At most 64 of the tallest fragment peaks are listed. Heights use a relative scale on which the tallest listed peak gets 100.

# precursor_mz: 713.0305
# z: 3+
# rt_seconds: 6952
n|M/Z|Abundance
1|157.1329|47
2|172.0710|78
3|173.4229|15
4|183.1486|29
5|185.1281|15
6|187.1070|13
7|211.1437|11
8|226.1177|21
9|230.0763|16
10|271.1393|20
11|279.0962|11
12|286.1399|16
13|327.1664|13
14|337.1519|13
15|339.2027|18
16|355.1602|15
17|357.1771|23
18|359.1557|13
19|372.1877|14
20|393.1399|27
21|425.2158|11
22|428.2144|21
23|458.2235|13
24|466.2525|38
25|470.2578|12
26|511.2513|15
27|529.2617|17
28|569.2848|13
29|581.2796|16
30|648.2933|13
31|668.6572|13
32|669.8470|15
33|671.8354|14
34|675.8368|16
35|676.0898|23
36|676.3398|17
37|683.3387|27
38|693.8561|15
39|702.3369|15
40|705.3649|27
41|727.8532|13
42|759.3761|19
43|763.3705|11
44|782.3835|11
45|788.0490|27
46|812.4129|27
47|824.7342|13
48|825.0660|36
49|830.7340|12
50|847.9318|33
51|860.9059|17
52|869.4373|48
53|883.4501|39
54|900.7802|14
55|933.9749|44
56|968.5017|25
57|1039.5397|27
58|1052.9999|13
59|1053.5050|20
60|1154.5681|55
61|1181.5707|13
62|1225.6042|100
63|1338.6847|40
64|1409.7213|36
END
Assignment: GNVTAADVAIADAVK[+58.0055]NTSFSK
Est. probability: 75%
Precursor neutral mass: 2136.070 Da
Peaks accounted for:
- 1225.6042: y11
- 172.0710: b2
- 1154.5681: y10
- 869.4373: y7
- 157.1329: int. AI-CO
- 933.9749: y18++
- 1338.6847: y12
- 883.4501: y17++
- 1409.7213: y13
- 847.9318: y16++
- 812.4129: y15++
- 683.3387: y6
- 1039.5397: y9
- 705.3649: y13++
- 968.5017: y8
- 357.1771: int. AADV
- 271.1393: b3
- 286.1399: int. ADV
- 669.8470: y12++
- 355.1602: b4-NH3
- 185.1281: int. AI
- 372.1877: b4
- 359.1557: int. TAAD
- 425.2158: b5-H2O

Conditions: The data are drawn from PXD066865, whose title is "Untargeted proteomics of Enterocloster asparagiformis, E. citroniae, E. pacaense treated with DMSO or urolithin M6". The sample: material: cell lysate; treatment: vehicle (DMSO); time: 4 h. The peptides result from digestion with trypsin. Source instrument: Orbitrap Fusion.